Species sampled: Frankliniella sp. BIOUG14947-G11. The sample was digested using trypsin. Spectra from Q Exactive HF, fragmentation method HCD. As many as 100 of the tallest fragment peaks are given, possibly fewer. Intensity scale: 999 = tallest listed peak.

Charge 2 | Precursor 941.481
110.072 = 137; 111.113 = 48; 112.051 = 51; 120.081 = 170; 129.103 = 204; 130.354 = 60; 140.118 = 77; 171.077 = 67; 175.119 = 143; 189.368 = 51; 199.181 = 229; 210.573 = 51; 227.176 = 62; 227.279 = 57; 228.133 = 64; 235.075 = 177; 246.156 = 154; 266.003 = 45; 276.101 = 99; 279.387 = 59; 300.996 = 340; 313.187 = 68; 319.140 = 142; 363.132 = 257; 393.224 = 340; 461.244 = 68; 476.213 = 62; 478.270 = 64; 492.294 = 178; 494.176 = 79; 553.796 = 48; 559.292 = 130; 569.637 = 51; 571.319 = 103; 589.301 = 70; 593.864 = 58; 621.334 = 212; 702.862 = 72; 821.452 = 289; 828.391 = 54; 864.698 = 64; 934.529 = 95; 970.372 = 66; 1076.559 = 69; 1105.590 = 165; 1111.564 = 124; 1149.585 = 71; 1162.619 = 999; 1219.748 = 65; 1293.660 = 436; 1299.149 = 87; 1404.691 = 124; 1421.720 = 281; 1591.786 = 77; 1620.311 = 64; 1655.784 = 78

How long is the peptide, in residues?
It has 16 residues.

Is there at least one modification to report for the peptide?
Yes. To report: oxidation on M4 and lactylation on K11.

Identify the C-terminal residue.
Arginine [R].

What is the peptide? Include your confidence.
1. LISM[Oxidation]QMGGNLK[Lactyl]EVFAR [0.90]

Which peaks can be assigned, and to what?
120.081 = F immonium, 175.119 = y1, 199.181 = a2, 227.176 = b2, 228.133 = int(NL), 235.075 = int(SM[Oxidation]), 246.156 = y2, 276.101 = int(M[Oxidation]Q), 363.132 = int(SM[Oxidation]Q), 393.224 = y3, 461.244 = b4, 476.213 = int(ISM[Oxidation]Q), 492.294 = y4, 494.176 = int(SM[Oxidation]QM), 589.301 = b5, 621.334 = y5, 821.452 = y6, 828.391 = y14++, 934.529 = y7, 1105.590 = y9, 1162.619 = y10, 1293.660 = y11, 1404.691 = y12-NH3, 1421.720 = y12, 1591.786 = y14-CH4SO, 1655.784 = y14

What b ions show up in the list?
b2, b4 and b5.

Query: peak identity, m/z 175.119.
m/z 175.119 corresponds to y1, i.e. the last residue (R), charge 1+.

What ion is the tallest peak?
The peak at m/z 1162.619 is y10: the last 10 residues (GGNLKEVFAR), charge 1+.